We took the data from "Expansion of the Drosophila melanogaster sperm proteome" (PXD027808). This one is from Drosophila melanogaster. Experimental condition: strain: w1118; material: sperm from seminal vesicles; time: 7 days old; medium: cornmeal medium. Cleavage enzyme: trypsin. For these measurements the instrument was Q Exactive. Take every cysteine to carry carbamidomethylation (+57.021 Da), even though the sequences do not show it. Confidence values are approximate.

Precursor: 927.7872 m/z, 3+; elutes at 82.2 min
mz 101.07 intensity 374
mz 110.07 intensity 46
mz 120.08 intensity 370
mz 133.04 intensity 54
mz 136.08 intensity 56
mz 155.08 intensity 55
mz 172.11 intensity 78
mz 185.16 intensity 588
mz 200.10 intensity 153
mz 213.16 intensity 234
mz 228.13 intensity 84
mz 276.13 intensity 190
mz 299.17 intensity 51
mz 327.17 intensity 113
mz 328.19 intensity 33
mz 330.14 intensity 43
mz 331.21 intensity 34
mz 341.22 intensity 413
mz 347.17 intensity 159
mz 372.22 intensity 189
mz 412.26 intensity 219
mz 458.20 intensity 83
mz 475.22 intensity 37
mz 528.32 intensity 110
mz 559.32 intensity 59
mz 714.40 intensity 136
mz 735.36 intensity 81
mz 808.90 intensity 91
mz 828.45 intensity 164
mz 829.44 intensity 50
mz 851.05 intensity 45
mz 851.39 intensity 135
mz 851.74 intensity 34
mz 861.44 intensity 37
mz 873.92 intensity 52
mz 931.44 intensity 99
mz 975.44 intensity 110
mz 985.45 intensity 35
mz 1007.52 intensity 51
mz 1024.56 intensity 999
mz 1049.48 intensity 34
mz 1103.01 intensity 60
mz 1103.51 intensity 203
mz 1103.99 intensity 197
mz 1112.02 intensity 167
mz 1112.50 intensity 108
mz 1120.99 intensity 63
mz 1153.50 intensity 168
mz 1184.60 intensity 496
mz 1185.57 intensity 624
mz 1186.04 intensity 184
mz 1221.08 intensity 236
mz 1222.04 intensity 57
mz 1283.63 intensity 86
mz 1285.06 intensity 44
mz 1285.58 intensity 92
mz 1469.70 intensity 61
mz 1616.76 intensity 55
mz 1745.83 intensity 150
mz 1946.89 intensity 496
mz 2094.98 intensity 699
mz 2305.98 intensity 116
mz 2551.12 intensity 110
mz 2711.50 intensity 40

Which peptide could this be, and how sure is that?
LVQAFQFSDEFGEVCPVNWRPGAK - 99%

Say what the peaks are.
101.07 → Imm-Q
120.08 → Imm-F
133.04 → Imm-C(cam)
155.08 → internal PG
172.11 → internal QA-CO
185.16 → a2
200.10 → internal QA
213.16 → b2
228.13 → internal VQ
276.13 → internal FQ
299.17 → internal VQA
341.22 → b3
347.17 → internal QAF
372.22 → y4
412.26 → b4
528.32 → y5
559.32 → b5
714.40 → y6
735.36 → y13++
808.90 → y14++
828.45 → y7
1007.52 → y9-NH3
1024.56 → y9
1103.01 → y19-H2O++
1103.51 → y19-NH3++
1112.02 → y19++
1184.60 → y10
1185.57 → y20++
1221.08 → y21++
1469.70 → y13
1745.83 → y15
2094.98 → y18

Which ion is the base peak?
Identity of m/z 1024.56: y9 - the last 9 residues (PVNWRPGAK), charge 1+.